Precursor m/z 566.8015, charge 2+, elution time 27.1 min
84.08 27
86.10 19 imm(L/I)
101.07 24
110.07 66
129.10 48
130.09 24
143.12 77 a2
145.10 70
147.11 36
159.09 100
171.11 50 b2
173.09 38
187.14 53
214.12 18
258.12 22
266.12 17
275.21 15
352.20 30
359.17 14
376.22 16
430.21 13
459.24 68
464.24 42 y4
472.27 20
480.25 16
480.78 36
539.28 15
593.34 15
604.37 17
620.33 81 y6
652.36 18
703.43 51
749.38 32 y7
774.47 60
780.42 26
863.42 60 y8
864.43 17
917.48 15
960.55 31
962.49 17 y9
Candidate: GIVNEGVTSTR
How sure: near certain, 99%
Error: +0.0 ppm; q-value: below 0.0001; Residues the ladder does not order: G1-I2, G6-V7, T8-R11
Probable co-eluting peptide: TAWAVETVKK [z=2] - 147.11 = y1, 173.09 = b2, 275.21 = y2, 359.17 = b3, 430.21 = b4, 604.37 = y5, 703.43 = y6, 774.47 = y7, 960.55 = y8

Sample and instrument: The sample was prepared from Maribacter sp. MAR_2009_72. Experimental condition: strain: MAR_2009_72 (DSM 29384); material: cells; medium: HaHa_100V with 0.3 g/L casamino acids; treatment: galactose; dose: 2 g/L; time: harvest at OD600 0.25. Digestion of the proteins employed trypsin. Spectra were acquired by HCD fragmentation; the instrument was Q Exactive HF.